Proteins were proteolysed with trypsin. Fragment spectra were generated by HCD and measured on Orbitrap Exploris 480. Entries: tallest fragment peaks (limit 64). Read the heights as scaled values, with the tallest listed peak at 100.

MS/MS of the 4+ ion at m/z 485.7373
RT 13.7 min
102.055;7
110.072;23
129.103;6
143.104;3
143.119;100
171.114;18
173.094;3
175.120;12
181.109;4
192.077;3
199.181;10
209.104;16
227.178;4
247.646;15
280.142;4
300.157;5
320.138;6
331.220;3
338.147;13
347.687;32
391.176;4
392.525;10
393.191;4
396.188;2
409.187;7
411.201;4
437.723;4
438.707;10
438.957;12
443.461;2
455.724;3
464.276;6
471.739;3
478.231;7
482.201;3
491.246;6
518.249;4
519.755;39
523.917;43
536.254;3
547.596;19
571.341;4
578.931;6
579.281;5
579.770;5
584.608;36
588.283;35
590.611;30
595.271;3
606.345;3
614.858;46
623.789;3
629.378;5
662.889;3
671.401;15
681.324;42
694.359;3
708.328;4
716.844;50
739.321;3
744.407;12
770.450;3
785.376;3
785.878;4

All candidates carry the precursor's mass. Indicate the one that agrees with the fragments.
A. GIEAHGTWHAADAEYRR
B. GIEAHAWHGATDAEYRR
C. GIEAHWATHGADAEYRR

Answer: B (GIEAHAWHGATDAEYRR). Matched fragment ions of the b and y series: 14 for A, 19 for B and 16 for C.

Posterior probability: 99%
Peaks accounted for:
102.055	immonium E
110.072	immonium H
143.119	a2
171.114	b2
173.094	int AT
175.120	y1
181.109	int AH-CO
209.104	int AH
247.646	y3^2
280.142	int AHA
300.157	b3
320.138	int EAH-H2O
331.220	y2
338.147	int EAH
347.687	y5^2
392.525	y10^3
409.187	int EAHA
455.724	y7^2
478.231	y12^3
491.246	y8^2
519.755	y9^2
523.917	y13^3
547.596	y14^3
579.770	y10-NH3^2
588.283	y10^2
590.611	y15^3
623.789	b12^2
681.324	y11^2
708.328	y12-NH3^2
716.844	y12^2
785.376	y13^2
785.878	y13^2 M+1